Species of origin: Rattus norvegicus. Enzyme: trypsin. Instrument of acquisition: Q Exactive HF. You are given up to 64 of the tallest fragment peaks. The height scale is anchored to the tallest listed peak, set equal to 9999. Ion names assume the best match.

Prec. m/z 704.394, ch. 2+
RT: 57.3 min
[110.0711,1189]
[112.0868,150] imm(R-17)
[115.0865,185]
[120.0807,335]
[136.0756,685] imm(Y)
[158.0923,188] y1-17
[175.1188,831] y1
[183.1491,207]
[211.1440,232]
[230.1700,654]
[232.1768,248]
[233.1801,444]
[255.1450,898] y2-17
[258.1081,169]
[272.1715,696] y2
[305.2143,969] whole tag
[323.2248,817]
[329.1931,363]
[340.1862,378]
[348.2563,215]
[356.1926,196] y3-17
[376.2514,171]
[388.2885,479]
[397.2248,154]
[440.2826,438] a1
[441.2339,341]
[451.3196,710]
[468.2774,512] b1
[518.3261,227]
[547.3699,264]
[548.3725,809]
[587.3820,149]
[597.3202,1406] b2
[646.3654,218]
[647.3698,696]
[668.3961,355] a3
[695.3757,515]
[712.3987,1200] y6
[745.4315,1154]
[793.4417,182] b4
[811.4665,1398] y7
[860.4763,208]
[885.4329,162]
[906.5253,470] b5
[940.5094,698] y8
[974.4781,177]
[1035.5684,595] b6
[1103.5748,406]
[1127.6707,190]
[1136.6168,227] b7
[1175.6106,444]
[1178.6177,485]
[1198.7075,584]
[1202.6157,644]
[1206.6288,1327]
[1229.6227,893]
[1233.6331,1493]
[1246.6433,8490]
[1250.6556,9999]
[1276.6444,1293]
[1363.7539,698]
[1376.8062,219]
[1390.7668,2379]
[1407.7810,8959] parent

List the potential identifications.
[TMTpro]-YEVPLETPR
Certainty: 99%

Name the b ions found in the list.
b1, b2, b4, b5, b6 and b7.